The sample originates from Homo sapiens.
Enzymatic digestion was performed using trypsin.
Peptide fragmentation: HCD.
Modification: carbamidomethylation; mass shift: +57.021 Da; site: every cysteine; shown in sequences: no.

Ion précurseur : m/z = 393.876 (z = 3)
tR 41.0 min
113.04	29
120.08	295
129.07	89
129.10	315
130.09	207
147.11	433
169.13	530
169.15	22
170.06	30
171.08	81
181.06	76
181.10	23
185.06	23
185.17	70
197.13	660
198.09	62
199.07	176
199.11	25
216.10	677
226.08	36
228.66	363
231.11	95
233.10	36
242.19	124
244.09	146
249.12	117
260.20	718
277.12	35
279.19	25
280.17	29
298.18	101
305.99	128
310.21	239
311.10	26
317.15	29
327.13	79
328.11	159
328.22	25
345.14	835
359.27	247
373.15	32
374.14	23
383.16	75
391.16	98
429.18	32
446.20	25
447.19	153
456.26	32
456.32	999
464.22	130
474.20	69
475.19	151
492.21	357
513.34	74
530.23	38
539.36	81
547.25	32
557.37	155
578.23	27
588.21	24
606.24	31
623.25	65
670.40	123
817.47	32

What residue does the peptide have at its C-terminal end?
K = lysine.

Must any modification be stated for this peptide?
The answer is no.

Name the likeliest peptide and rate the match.
TNEFMTPVLK (confident)

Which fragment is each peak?
456.32 is y(4); 345.14 is b(3); 260.20 is y(2); 216.10 is b(2); 197.13 is int PV; 169.13 is int PV-CO; 147.11 is y(1); 228.66 is y(4)²⁺; 492.21 is b(4); 129.10 is y(1)-H2O; 120.08 is immonium F; 359.27 is y(3); 310.21 is int PVL; 130.09 is y(1)-NH3; 199.07 is b(2)-NH3; 328.11 is b(3)-NH3; 557.37 is y(5); 475.19 is b(4)-NH3; 244.09 is int NE; 464.22 is a(4); 242.19 is y(2)-H2O; 670.40 is y(6)-H2O; 249.12 is int EF-CO; 298.18 is int TPV; 391.16 is int NEF; 539.36 is y(5)-H2O; 327.13 is b(3)-H2O; 474.20 is b(4)-H2O; 623.25 is b(5); 198.09 is b(2)-H2O; 233.10 is int MT; 226.08 is int NE-H2O; 277.12 is int EF; 373.15 is int NEF-H2O; 817.47 is y(7)-H2O; 317.15 is a(3); 280.17 is int TPV-H2O; 199.11 is int TP; 279.19 is y(5)²⁺; 181.10 is int TP-H2O

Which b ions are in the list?
b2, b3, b4 and b5.

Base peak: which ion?
m/z 456.32: y(4), the last 4 residues (PVLK), charge 1+.

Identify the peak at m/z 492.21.
The ion observed at m/z 492.21 is b(4). It represents the first 4 residues (TNEF), charge 1+.

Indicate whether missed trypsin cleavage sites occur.
The peptide contains none.